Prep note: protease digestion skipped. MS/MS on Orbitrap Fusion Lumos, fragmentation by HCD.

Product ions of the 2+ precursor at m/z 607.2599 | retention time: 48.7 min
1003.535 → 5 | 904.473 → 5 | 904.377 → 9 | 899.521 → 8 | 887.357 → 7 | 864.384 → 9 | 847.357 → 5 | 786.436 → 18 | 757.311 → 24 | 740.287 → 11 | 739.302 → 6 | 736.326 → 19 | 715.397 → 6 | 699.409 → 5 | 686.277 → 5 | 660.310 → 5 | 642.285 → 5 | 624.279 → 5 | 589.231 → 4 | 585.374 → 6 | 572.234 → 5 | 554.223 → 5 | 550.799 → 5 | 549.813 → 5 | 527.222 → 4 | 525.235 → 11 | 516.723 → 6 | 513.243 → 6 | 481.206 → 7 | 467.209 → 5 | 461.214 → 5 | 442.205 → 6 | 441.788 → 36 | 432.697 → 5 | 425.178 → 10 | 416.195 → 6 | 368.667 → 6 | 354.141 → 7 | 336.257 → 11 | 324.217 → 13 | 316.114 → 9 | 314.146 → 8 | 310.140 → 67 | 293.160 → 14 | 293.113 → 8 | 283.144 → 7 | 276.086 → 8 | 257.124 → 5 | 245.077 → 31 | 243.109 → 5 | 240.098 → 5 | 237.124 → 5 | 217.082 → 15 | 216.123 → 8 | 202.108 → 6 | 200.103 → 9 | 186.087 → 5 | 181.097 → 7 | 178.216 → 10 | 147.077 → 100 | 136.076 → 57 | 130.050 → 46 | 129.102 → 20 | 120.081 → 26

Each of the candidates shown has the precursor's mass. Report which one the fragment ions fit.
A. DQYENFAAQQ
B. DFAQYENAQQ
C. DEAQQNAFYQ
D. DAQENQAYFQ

DEAQQNAFYQ, listed as C.

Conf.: confident, 99%
Assigned peaks: 120.081 immonium F | 130.050 y1-NH3 | 136.076 immonium Y | 147.077 y1 | 186.087 internal NA | 200.103 internal AQ | 217.082 a2 | 243.109 internal QN | 245.077 b2 | 257.124 internal QQ | 293.113 y2-NH3 | 310.140 y2 | 314.146 internal QNA | 316.114 b3 | 442.205 internal AQQN | 461.214 internal QNAF | 554.223 b5-H2O | 572.234 b5 | 642.285 y5 | 686.277 b6 | 739.302 b7-H2O | 740.287 b7-NH3 | 757.311 b7 | 887.357 b8-NH3 | 904.377 b8